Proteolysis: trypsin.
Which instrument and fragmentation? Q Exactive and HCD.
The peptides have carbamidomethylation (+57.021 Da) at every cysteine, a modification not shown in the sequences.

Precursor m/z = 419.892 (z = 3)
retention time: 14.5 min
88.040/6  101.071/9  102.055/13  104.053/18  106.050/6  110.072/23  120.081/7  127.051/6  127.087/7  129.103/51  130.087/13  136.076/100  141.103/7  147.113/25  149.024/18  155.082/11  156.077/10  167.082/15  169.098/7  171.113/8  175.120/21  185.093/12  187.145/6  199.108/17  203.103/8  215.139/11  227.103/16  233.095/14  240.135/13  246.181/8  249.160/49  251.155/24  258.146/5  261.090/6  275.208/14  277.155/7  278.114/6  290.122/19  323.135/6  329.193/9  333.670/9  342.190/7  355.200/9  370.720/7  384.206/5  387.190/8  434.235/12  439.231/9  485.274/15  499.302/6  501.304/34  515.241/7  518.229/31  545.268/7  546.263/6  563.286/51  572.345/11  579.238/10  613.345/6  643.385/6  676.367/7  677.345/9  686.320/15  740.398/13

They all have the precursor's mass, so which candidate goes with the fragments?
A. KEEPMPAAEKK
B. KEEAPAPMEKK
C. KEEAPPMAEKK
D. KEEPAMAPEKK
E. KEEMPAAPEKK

Answer: E
Looking at matched b and y ions, we get 5 for A, 4 for B, 4 for C, 8 for D and 11 for E.

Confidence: 0.99
Assigned peaks: immonium E (102.055), immonium M (104.053), y1-H2O (129.103), y1-NH3 (130.087), y1 (147.113), b3-H2O 2+ (185.093), b2-H2O (240.135), y4 2+ (251.155), b2 (258.146), y2 (275.208), internal PEK (355.200), y7 2+ (370.720), b3 (387.190), y4 (501.304), b4 (518.229), y5 (572.345), y6 (643.385), b6 (686.320)